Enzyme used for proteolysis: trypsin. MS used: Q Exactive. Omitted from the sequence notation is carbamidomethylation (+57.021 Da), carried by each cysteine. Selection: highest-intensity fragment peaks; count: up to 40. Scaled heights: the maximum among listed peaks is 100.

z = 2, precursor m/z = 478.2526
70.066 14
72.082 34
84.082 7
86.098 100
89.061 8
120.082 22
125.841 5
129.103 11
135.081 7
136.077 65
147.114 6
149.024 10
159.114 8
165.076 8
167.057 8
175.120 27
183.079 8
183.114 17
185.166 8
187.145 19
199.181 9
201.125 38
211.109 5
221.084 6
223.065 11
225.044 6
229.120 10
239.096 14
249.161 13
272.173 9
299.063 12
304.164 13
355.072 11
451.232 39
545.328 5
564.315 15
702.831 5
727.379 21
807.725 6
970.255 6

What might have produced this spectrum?
#1 EVYLFER (prob. 99%)

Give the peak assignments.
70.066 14 none
72.082 34 imm V
84.082 7 none
86.098 100 imm L/I
89.061 8 none
120.082 22 imm F
125.841 5 none
129.103 11 none
135.081 7 none
136.077 65 imm Y
147.114 6 none
149.024 10 none
159.114 8 none
165.076 8 none
167.057 8 none
175.120 27 y1
183.079 8 none
183.114 17 none
185.166 8 none
187.145 19 none
199.181 9 none
201.125 38 a2
211.109 5 b2-18
221.084 6 none
223.065 11 none
225.044 6 none
229.120 10 b2
239.096 14 none
249.161 13 none
272.173 9 none
299.063 12 none
304.164 13 y2
355.072 11 none
451.232 39 y3
545.328 5 none
564.315 15 y4
702.831 5 none
727.379 21 y5
807.725 6 none
970.255 6 none